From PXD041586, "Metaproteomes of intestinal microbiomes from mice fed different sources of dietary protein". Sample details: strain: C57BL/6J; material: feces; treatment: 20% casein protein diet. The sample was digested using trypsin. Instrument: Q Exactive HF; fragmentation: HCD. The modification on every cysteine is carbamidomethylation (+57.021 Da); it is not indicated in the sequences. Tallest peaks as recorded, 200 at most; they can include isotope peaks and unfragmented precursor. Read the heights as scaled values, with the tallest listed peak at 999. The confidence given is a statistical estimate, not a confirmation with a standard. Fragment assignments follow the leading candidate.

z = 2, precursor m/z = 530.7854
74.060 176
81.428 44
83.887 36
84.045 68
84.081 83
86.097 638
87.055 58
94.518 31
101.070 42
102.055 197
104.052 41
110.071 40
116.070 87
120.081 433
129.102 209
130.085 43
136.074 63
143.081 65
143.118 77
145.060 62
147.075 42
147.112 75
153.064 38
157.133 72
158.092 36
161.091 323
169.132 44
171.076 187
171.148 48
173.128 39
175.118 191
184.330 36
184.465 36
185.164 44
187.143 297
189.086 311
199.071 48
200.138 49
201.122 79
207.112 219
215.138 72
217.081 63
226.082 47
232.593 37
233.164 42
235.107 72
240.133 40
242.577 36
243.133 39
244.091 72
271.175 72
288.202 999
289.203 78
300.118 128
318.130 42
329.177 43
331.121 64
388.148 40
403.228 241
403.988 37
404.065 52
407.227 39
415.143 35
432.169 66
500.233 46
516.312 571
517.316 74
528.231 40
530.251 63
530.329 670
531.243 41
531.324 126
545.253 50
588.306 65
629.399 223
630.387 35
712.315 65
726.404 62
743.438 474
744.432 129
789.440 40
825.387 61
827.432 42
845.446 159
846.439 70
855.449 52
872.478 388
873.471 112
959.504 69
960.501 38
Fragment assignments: y2 = 288.202 | immonium L/I = 86.097 | y4 = 516.312 | y6 = 743.438 | y7 = 872.478 | a2 = 161.091 | b2 = 189.086 | y3 = 403.228 | y5 = 629.399 | immonium E = 102.055 | y1 = 175.118 | b2-H2O = 171.076 | a1 = 74.060 | b3-H2O = 300.118 | y2 isotope = 289.203 | y4 isotope = 517.316 | y2-NH3 = 271.175 | internal-EN = 244.091 | y8 = 959.504 | immonium E-H2O = 84.045 | b4 = 432.169 | internal-SEN = 331.121 | internal-SE = 217.081 | y6-NH3 = 726.404 | immonium N = 87.055 | y7-NH3 = 855.449 | b5 = 545.253 | internal-SE-H2O = 199.071 | internal-EN-H2O = 226.082 | b3 = 318.130 | b5-NH3 = 528.231 | y8 isotope = 960.501 | y1-NH3 = 158.092 | b4-NH3 = 415.143
ID: TSENIIDLR
Confidence in the match: 99%
Mods: none
Molecular formula: C44H77N13O17
Theoretical neutral mass: 1059.5560 Da
Precursor error: +0.2 ppm
Intensity explained: 57%
Observed mass: 1059.556 Da
Residues the ladder does not order: none